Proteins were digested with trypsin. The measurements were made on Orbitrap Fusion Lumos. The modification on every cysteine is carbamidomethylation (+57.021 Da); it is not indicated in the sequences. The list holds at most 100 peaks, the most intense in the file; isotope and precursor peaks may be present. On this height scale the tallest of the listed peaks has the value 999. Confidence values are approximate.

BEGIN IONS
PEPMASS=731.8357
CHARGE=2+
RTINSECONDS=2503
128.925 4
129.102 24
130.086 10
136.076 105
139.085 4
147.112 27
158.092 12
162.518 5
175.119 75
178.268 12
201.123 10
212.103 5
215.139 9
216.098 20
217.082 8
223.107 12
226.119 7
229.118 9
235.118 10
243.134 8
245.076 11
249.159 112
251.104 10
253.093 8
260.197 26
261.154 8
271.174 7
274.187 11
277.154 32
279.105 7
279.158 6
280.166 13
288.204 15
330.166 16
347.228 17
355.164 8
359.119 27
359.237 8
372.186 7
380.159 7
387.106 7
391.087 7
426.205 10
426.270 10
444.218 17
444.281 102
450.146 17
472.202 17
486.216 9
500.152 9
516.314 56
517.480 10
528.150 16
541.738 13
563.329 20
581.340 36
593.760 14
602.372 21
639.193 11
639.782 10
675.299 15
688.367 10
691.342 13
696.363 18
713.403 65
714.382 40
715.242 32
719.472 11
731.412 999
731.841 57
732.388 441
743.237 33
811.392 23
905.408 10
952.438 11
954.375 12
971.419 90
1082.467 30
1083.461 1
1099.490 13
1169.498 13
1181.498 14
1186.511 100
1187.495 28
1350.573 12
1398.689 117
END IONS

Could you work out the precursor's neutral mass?
The neutral mass is 1461.657 Da, from (m/z − 1.00728) × 2.

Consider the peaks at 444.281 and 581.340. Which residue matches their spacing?
Difference 137.059, in line with histidine (H) (residue mass 137.059).

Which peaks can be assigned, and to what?
mz,ion
147.112,y1 +K
260.197,y2 +L
347.228,y3 +S
444.281,y4 +P
581.340,y5 +H
696.363,y6 +D
811.392,y7 +N(deam)
971.419,y8 +C
486.216,y8++
1099.490,y9 +Q
1186.511,y10 +S
593.760,y10++
277.154,b2 +LY
129.102,y1-H2O
130.086,y1-NH3
426.270,y4-H2O
563.329,y5-H2O
249.159,a2
201.123,int SL
216.098,int SQ
223.107,int YS-CO
235.118,int HP
251.104,int YS
253.093,int DH
528.150,int CN(deam)DH
136.076,imm. Y

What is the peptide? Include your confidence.
#1 LYSQCN(deam)DHPSLK, 0.99

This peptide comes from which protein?
Uncharacterized protein (g.29678, A0A1B6ENC0, Cuerna arida), residues 46 to 57.

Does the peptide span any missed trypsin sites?
There are none.